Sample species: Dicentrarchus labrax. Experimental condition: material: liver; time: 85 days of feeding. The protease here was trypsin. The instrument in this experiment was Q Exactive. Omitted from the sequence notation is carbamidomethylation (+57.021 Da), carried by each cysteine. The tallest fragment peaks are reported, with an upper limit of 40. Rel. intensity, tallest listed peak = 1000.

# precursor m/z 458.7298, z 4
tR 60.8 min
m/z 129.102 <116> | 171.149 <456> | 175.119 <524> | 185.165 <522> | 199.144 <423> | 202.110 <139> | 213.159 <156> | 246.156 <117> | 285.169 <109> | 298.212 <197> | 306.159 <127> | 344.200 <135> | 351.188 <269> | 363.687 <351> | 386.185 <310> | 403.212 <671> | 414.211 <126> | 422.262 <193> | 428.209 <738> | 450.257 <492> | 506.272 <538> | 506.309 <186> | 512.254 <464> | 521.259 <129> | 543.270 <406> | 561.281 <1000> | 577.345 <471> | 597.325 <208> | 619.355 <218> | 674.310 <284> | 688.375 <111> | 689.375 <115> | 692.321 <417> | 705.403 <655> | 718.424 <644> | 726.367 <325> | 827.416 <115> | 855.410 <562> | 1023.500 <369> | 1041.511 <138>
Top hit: RGHVFEEVSVMGTPMR (99%)
Calculated mass: 1830.8869 Da
Precursor mass error: +1.7 ppm
Explained intensity: 61%
Cleavages seen: 11 of 15
From protein: Elongation factor 2 (LOC127349691, A0A8C4GKB0)
Protein positions: 773-788
Taxon: Dicentrarchus labrax
Precursor neutral mass: 1830.890 Da
Stretches of unproven order: R1-H3, V8-S9, G12-T13
Interpreted peaks:
m/z 129.102 <116> = unassigned | 171.149 <456> = unassigned | 175.119 <524> = y1 | 185.165 <522> = unassigned | 199.144 <423> = unassigned | 202.110 <139> = y3²⁺ | 213.159 <156> = unassigned | 246.156 <117> = unassigned | 285.169 <109> = unassigned | 298.212 <197> = unassigned | 306.159 <127> = y2 | 344.200 <135> = unassigned | 351.188 <269> = b3 | 363.687 <351> = b6²⁺ | 386.185 <310> = y3-NH3 | 403.212 <671> = y3 | 414.211 <126> = unassigned | 422.262 <193> = a4 | 428.209 <738> = b7²⁺ | 450.257 <492> = b4 | 506.272 <538> = unassigned | 506.309 <186> = unassigned | 512.254 <464> = b9-H2O²⁺ | 521.259 <129> = b9²⁺ | 543.270 <406> = y5-H2O | 561.281 <1000> = y5 | 577.345 <471> = unassigned | 597.325 <208> = b5 | 619.355 <218> = unassigned | 674.310 <284> = y6-H2O | 688.375 <111> = unassigned | 689.375 <115> = unassigned | 692.321 <417> = y6 | 705.403 <655> = unassigned | 718.424 <644> = unassigned | 726.367 <325> = b6 | 827.416 <115> = a7 | 855.410 <562> = b7 | 1023.500 <369> = b9-H2O | 1041.511 <138> = b9